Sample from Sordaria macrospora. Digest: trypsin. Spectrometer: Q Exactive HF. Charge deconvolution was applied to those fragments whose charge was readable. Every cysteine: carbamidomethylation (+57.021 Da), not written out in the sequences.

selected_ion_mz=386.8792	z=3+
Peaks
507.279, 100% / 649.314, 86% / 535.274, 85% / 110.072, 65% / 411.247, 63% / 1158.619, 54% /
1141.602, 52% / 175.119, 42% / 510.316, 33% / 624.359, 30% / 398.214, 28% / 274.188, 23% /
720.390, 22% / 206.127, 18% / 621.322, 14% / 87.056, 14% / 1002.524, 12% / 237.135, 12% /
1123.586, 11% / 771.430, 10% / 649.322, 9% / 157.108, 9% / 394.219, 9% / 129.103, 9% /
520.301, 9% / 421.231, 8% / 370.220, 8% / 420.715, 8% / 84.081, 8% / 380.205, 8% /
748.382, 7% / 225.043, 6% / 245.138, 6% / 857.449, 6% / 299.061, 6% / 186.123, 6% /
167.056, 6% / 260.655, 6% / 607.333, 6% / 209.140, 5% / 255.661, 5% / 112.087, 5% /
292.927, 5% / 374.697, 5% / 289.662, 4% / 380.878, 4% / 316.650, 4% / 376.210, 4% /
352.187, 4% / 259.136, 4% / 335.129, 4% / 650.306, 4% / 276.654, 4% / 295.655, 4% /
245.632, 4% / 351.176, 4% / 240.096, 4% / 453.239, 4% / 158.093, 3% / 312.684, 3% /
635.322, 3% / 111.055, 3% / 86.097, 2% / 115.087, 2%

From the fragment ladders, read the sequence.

Neutral precursor mass: 1157.616 Da, from m/z 386.8792 at charge 3+.

The y ions, taken from the C-terminus, build up from water plus a proton (19.018):
y1 175.119: +156.101 = R
y2 274.188: +99.069 = V
y3 411.247: +137.059 = H
y4 510.316: +99.069 = V
y5 624.359: +114.043 = N
y(n) 1002.524: +378.165 = an unread stretch
From the last y ion up to MH+: 156.10 = R

The b ions, taken from the N-terminus, build up from a proton (1.007):
b(n) 398.214: +397.207 = an unread stretch
b(n) 535.274: +137.060 = H
b(n) 649.314: +114.040 = N
b(n) 748.382: +99.068 = V
MH+ minus water minus the last b ion: 392.23 = an unread stretch

Given the precursor mass, the b ion at 398.214 and the y ion at 1002.524 break bonds that are 241.11 apart: an unread stretch

From these steps alone: R{241.11}HNVHVR.

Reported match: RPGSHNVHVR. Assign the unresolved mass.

241.11 = PGS (calculated 241.106)
The peptide's calculated mass is 1157.617 Da.

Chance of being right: 99%
Annotated peaks: 507.279: a5, 649.314: b6, 535.274: b5, 110.072: imm H, 411.247: y3, 1158.619: parent, 175.119: y1, 510.316: y4, 624.359: y5, 398.214: b4, 274.188: y2, 720.390: a7, 206.127: y3²⁺, 621.322: a6, 87.056: imm N, 1002.524: y9, 237.135: b2-NH3, 157.108: y1-H2O, 394.219: y3-NH3, 370.220: a4, 380.205: b4-H2O, 748.382: b7, 607.333: y5-NH3, 255.661: y4²⁺, 112.087: imm R-NH3, 374.697: b7²⁺, 380.878: parent-H2O³⁺, 316.650: b6-NH3²⁺, 259.136: b5-H2O²⁺, 351.176: internal HNV, 453.239: y8²⁺, 158.093: y1-NH3, 312.684: y5²⁺